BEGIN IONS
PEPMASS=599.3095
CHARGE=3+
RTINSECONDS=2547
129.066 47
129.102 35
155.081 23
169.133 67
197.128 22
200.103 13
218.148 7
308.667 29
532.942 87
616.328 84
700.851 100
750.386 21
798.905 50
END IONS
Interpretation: GAAPVAEKAEQQPATEAK (0.90)
PTMs: none; Elemental formula: C76H126N22O28; Precursor error: -2.5 ppm; Intensity explained: 96%; Bonds covered: 6 of 17; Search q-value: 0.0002; From protein: Ribonuclease R (rnr, Q88DE6); Observed mass: 1794.907 Da
Annotation:
  218.148 y2
  616.328 y6
  308.667 y6(2+)
  700.851 y13(2+)
  750.386 y14(2+)
  798.905 y15(2+)
  532.942 y15(3+)
  129.066 b2
  200.103 b3
  129.102 y1-18
  169.133 internal-PV-28
  197.128 internal-PV

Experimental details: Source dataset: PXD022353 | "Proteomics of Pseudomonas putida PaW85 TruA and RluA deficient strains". The sample was taken from Pseudomonas putida KT2440. Recorded for this sample: strain: PaW85 (KT2440 isogenic); material: whole cells; genotype: rluA deletion; medium: M9 glucose + casamino acids; time: mid-log phase. The protein sample was treated with trypsin for digestion. The spectra were recorded on LTQ Orbitrap XL.